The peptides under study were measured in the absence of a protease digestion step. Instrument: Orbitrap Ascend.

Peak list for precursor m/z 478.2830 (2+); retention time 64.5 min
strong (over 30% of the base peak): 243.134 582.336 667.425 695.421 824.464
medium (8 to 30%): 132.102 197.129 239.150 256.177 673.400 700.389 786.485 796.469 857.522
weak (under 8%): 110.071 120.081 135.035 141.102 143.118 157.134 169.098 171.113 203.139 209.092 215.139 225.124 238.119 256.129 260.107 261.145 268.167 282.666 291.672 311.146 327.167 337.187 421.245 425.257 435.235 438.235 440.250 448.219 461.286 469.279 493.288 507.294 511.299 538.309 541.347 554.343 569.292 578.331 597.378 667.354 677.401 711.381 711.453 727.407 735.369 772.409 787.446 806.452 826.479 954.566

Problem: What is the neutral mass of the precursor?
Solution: Mass (neutral) 954.551 Da, computed as (m/z − 1.00728) × 2.

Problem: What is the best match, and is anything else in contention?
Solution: VRPGTALEL 0.98

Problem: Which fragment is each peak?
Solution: 132.102 -> y1, 238.119 -> PGT-H2O internal, 239.150 -> b2-NH3, 243.134 -> y2-H2O, 256.129 -> PGT internal, 256.177 -> b2, 261.145 -> y2, 282.666 -> b6-H2O++, 291.672 -> b6++, 327.167 -> PGTA internal, 440.250 -> PGTAL internal, 469.279 -> precursor-H2O++, 493.288 -> b5-H2O, 511.299 -> b5, 554.343 -> a6, 569.292 -> PGTALE internal, 582.336 -> b6, 667.425 -> a7, 695.421 -> b7, 700.389 -> y7, 796.469 -> a8, 806.452 -> b8-H2O, 824.464 -> b8

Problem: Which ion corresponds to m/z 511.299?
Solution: m/z 511.299 = b5; the first 5 residues (VRPGT), charge 1+.

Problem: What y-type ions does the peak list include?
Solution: y1, y2 and y7.

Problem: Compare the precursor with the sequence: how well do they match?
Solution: The theoretical value, m/z 478.2822, yields a relative error of +1.7 ppm.